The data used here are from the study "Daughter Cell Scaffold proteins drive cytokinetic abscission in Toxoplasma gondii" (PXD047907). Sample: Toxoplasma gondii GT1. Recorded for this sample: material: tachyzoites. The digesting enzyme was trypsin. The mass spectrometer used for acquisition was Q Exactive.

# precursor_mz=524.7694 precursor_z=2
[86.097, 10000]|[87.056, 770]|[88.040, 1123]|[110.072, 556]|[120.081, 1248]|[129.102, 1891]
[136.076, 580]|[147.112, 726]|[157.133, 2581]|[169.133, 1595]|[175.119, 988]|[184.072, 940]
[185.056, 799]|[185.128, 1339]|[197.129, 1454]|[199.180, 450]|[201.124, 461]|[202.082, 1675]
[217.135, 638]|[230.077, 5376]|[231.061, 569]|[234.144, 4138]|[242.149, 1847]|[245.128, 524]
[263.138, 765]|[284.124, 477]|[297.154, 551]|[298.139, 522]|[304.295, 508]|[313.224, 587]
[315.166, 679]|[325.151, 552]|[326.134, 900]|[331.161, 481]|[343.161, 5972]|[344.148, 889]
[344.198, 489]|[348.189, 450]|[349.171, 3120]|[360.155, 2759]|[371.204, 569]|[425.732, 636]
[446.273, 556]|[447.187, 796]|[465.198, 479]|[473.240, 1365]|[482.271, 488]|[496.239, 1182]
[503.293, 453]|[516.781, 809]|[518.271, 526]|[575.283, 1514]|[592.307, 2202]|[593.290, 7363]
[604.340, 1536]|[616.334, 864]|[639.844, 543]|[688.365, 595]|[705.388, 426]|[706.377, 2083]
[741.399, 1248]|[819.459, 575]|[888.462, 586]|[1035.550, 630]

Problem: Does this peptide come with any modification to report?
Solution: Yes. Reportable: deamidation on N7.

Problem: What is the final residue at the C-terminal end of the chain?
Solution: K = lysine.

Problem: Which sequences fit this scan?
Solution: {"NDLLPFN(deam)SK": 0.98}

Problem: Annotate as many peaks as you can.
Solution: {"147.112": "y1 +K", "234.144": "y2 +S", "349.171": "y3 +N(deam)", "496.239": "y4 +F", "593.290": "y5 +P", "706.377": "y6 +L", "819.459": "y7 +L", "230.077": "b2 +ND", "343.161": "b3 +L", "129.102": "y1-H2O", "331.161": "y3-H2O", "575.283": "y5-H2O", "688.365": "y6-H2O", "325.151": "b3-H2O", "326.134": "b3-NH3", "87.056": "a1", "202.082": "a2", "315.166": "a3", "217.135": "internal-PF-CO", "245.128": "internal-PF", "360.155": "internal-PFN(deam)", "447.187": "internal-PFN(deam)S", "473.240": "internal-LPFN(deam)", "86.097": "Imm-L/I", "88.040": "Imm-D", "120.081": "Imm-F"}

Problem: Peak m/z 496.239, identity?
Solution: The identity of the m/z 496.239 peak is y4: the last 4 residues (FNSK), charge 1+.

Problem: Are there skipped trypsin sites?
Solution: The peptide contains none.

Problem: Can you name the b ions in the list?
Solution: b2 and b3.